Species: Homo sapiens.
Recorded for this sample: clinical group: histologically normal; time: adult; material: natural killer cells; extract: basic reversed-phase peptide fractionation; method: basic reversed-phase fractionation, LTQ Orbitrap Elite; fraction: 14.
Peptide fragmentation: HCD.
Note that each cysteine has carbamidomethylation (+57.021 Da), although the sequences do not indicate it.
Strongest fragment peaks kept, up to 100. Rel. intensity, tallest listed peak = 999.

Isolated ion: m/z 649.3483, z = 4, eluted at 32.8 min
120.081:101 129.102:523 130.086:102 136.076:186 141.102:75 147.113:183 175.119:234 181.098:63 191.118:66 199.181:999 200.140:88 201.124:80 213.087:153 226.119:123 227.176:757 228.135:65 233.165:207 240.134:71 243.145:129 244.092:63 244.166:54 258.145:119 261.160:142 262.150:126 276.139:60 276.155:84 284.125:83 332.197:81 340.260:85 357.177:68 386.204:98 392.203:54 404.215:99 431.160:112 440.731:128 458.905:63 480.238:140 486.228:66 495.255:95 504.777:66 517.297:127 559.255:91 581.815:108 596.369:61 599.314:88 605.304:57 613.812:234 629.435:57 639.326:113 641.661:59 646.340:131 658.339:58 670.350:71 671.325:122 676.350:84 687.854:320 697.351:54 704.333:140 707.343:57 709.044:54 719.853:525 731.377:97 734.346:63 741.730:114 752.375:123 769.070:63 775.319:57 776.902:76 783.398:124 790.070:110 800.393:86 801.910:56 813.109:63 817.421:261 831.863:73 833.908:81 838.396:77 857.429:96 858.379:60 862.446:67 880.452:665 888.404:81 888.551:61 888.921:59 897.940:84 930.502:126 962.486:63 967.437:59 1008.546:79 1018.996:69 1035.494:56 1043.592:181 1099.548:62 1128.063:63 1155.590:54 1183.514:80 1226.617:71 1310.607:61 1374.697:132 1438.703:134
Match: ILIFANKQDLPDAM(+15.99)KPHEIQEK (high)
Mods: oxidation on M14; Formula: C116H188N30O35S; Share of listed intensity explained: 68%; Organism: Homo sapiens
Fragment annotation: 120.081 = F immonium, 129.102 = y1-H2O, 130.086 = y1-NH3, 147.113 = y1, 199.181 = a2, 213.087 = PD internal, 227.176 = b2, 233.165 = IF-CO internal, 243.145 = NK internal, 244.092 = QD internal, 258.145 = y2-H2O, 261.160 = IF internal, 276.139 = M(+15.99)K internal, 276.155 = y2, 284.125 = PDA internal, 332.197 = IFA internal, 340.260 = b3, 357.177 = QDL internal, 386.204 = y3-H2O, 392.203 = y6++, 404.215 = y3, 431.160 = PDAM(+15.99) internal, 440.731 = y7++, 480.238 = y12+++, 486.228 = NKQD internal, 504.777 = y8++, 517.297 = y4, 559.255 = PDAM(+15.99)K internal, 581.815 = y10-CH4SO++, 605.304 = y10-NH3++, 613.812 = y10++, 639.326 = y11-CH4SO++, 641.661 = y16+++, 646.340 = y5, 671.325 = y11++, 687.854 = y12-CH4SO++, 719.853 = y12++, 734.346 = PHEIQE internal, 752.375 = y19+++, 783.398 = y6, 790.070 = y20+++, 801.910 = y14-CH4SO++, 833.908 = y14++, 862.446 = y7-H2O, 880.452 = y7, 897.940 = y15++, 1008.546 = y8, 1043.592 = b9, 1128.063 = y19++, 1155.590 = y9, 1226.617 = y10, 1374.697 = y12-CH4SO, 1438.703 = y12